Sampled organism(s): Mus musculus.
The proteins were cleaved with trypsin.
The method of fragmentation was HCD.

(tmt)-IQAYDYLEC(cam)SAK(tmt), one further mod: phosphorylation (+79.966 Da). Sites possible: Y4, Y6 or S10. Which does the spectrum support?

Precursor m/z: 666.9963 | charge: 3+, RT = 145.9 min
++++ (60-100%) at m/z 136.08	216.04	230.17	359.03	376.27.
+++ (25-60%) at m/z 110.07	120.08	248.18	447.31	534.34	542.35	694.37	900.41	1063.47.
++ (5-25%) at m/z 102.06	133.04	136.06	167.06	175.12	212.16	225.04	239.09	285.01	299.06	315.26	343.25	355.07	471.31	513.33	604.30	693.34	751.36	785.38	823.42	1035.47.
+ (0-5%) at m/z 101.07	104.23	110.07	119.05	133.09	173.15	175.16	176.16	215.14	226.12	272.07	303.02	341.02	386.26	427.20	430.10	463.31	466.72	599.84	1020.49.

The ion evidence from b4 at 785.38 and b5 at 900.41 matches a modified Y4 and not a modification on Y6. The modification must be on Y4, not on S10, to fit y3 at 534.34, b5 at 900.41 and b6 at 1063.47. The modified residue is Y4: (tmt)-IQAY(ph)DYLEC(cam)SAK(tmt).

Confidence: very strong, 99%
Identified fragments:
136.08  immonium Y
376.27  y1
230.17  tag ion
216.04  immonium Y(ph)
900.41  b5
534.34  y3
1063.47  b6
447.31  y2
694.37  y4
542.35  b3
343.25  b1
471.31  b2
102.06  immonium E
133.04  immonium C(cam)
823.42  y5
1035.47  a6
785.38  b4
315.26  a1
101.07  immonium Q
430.10  internal-AY(ph)D